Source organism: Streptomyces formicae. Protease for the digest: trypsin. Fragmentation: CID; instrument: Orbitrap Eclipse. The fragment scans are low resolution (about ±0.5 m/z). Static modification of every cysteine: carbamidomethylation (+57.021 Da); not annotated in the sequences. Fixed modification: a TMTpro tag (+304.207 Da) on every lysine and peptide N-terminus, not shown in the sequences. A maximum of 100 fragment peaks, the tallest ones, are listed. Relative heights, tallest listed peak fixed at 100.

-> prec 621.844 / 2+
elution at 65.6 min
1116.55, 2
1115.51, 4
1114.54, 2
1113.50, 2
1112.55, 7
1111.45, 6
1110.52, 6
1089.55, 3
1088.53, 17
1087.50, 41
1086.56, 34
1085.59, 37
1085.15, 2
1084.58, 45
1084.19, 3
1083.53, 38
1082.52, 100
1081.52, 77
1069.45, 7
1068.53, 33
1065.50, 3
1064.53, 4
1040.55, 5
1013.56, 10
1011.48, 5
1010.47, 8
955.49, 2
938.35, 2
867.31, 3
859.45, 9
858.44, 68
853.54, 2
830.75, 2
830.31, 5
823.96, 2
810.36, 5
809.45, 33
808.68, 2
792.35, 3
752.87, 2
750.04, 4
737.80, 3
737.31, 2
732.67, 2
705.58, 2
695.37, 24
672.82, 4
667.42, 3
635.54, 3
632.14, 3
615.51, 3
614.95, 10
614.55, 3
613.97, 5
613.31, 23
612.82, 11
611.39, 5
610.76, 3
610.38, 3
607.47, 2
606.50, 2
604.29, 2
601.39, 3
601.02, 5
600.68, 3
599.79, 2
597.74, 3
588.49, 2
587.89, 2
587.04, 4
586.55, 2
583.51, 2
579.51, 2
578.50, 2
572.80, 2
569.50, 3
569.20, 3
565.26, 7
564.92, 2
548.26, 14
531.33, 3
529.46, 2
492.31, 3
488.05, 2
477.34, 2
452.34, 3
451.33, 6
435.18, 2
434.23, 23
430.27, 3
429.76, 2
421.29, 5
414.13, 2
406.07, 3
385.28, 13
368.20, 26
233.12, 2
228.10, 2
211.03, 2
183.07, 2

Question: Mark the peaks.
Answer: 385.28 is y3 +PLR, 809.45 is y6 +NFY, 434.23 is b1 +E, 858.44 is b4 +NFY, 955.49 is b5 +P, 1068.53 is b6 +L, 368.20 is y3-NH3, 792.35 is y6-NH3, 667.42 is a3, 1040.55 is a6, 548.26 is b2 or y4, 695.37 is b3 or y5, 612.82 is precursor-H2O²⁺, 435.18 is b1+i, 810.36 is y6+i, 859.45 is b4+i, 1069.45 is b6+i

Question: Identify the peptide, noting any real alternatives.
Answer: ENFYPLR (confidence 0.99)

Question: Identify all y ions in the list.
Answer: y3 and y6.

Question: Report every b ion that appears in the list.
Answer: b1, b4, b5 and b6.

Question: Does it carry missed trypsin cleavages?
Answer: No.